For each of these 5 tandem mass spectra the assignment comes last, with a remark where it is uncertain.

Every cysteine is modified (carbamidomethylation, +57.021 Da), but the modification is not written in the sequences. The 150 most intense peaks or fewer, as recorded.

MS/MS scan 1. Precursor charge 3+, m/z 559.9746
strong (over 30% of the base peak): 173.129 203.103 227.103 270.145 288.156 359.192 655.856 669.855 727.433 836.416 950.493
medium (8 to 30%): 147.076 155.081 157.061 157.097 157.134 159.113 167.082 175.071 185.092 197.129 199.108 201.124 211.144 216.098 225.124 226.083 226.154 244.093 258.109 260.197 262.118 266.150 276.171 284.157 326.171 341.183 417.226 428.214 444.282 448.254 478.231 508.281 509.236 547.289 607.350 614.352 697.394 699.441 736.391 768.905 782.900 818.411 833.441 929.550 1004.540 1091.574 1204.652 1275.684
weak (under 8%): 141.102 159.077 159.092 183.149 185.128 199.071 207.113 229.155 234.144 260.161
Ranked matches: no peptide assigned

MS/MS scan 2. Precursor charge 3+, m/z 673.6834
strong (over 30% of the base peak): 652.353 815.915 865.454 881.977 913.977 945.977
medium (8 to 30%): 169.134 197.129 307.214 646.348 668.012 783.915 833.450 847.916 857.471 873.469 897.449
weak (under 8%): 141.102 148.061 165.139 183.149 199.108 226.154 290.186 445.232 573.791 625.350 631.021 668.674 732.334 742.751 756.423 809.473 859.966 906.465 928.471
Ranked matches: none found

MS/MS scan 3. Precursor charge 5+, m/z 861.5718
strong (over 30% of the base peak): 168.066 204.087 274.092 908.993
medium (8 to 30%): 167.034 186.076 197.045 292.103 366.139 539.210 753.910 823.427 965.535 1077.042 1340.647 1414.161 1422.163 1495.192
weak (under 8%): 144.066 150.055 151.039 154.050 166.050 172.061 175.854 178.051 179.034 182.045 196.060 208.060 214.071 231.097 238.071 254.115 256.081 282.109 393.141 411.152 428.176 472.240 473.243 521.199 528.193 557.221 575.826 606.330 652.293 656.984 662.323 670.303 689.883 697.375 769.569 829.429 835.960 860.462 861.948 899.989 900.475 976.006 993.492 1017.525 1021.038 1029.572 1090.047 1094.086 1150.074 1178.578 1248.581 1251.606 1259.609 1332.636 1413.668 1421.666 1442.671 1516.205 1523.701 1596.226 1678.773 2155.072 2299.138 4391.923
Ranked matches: no confident match

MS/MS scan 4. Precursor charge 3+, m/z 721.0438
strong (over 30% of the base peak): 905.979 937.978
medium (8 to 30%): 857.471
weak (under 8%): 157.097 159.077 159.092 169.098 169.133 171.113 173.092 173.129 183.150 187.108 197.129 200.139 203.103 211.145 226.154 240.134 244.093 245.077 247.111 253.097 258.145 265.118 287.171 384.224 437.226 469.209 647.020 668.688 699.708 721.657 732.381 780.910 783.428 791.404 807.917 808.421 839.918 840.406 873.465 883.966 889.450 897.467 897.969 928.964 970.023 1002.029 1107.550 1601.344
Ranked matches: {"SAKPVSQMRM(ox)ATPLLMRPM": "45%", "SAKPVSQM(ox)RMATPLLMRPM": "25%", "SAKPVSQMRMATPLLM(ox)RPM": "15%"}
Protein match: H-2 class II histocompatibility antigen gamma chain (Cd74, P04441)
Peak annotations (first sequence): 159.08 -> b2, 247.11 -> y2, 287.17 -> b3, 384.22 -> b4, 699.71 -> precursor-CH4SO+++, 732.38 -> y12++, 807.92 -> y14-CH4SO++, 839.92 -> y14++, 857.47 -> y7, 889.45 -> y15++, 905.98 -> y16-CH4SO++, 928.96 -> y16-H2O++, 937.98 -> y16++, 970.02 -> y17-CH4SO++, 1002.03 -> y17++

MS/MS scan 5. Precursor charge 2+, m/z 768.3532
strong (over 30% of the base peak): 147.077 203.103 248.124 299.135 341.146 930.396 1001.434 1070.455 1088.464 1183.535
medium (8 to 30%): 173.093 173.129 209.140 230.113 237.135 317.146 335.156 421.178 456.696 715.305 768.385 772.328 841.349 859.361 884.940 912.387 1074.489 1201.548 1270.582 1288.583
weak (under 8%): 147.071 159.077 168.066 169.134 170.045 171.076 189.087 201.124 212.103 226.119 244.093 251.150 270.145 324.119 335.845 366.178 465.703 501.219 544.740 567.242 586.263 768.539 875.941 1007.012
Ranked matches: not identified

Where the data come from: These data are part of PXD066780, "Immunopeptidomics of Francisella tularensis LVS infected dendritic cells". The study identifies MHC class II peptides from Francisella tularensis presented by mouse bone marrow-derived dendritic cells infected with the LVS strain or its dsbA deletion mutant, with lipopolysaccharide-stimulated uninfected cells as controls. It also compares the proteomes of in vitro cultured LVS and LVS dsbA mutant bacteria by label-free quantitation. No digest: the peptides were measured without adding a protease. The instrument was Q Exactive.